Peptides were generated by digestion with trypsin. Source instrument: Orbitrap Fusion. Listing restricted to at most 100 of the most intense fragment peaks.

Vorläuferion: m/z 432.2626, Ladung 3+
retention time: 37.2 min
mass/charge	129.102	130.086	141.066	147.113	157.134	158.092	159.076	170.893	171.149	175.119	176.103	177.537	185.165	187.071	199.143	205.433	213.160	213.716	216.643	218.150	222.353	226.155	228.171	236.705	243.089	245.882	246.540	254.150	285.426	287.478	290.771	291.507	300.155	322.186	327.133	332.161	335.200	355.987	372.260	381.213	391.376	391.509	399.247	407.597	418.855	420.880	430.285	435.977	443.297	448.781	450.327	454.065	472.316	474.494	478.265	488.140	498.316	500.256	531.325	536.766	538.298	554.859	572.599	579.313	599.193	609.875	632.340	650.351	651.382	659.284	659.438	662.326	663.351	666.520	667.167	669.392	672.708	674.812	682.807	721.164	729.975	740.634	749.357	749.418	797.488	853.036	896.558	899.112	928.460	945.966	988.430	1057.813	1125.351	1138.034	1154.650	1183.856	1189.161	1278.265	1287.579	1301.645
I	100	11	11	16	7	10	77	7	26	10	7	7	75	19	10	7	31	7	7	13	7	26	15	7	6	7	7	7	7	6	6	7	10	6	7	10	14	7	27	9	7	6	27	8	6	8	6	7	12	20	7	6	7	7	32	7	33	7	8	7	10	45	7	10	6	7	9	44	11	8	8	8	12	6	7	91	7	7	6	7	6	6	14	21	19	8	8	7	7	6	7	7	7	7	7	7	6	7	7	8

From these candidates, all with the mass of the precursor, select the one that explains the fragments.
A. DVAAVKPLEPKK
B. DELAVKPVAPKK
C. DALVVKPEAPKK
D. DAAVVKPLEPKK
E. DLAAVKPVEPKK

Option C, DALVVKPEAPKK. Matched b and y ions: 2 for A, 3 for B, 13 for C, 4 for D and 4 for E.

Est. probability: 0.99
Fragment assignments:
m/z 147.113: y1
m/z 372.260: y3
m/z 443.297: y4
m/z 669.392: y6
m/z 335.200: y6 2+
m/z 797.488: y7
m/z 399.247: y7 2+
m/z 896.558: y8
m/z 448.781: y8 2+
m/z 498.316: y9 2+
m/z 554.859: y10 2+
m/z 187.071: b2
m/z 300.155: b3
m/z 129.102: y1-H2O
m/z 130.086: y1-NH3
m/z 651.382: y6-H2O
m/z 381.213: b4-H2O
m/z 159.076: a2